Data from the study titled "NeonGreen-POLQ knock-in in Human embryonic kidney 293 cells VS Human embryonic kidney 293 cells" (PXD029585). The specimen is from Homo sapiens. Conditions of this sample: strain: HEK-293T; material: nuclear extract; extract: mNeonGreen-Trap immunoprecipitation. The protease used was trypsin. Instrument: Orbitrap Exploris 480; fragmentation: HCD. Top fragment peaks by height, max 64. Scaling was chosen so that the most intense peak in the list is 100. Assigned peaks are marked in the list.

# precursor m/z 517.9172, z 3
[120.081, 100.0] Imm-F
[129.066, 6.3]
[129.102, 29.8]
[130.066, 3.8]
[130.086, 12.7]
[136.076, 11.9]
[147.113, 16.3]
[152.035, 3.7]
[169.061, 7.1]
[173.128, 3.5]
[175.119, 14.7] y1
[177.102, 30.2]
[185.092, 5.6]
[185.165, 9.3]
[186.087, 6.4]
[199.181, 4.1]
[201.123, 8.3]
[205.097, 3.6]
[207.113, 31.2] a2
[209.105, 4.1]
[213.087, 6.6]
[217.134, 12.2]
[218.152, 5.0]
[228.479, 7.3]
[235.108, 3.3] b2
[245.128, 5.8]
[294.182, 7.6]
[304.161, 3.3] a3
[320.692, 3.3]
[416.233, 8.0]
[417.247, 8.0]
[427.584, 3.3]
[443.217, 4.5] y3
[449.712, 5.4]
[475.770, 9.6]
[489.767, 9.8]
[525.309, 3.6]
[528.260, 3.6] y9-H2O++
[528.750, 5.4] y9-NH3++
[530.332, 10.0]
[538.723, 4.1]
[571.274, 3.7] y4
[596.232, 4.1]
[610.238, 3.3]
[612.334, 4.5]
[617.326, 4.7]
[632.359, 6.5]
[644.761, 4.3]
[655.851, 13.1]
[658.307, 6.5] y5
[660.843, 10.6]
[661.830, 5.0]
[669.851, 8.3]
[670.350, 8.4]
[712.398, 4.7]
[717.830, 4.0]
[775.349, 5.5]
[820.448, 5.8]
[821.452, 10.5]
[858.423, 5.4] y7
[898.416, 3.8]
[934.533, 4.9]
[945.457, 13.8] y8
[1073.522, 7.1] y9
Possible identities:
1) SFPFQSSLSQHMR: 99%
Theoretical neutral mass: 1550.7300 Da | Mass error: -0.1 ppm | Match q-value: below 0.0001 | Organism: Homo sapiens | Measured neutral mass: 1550.730 Da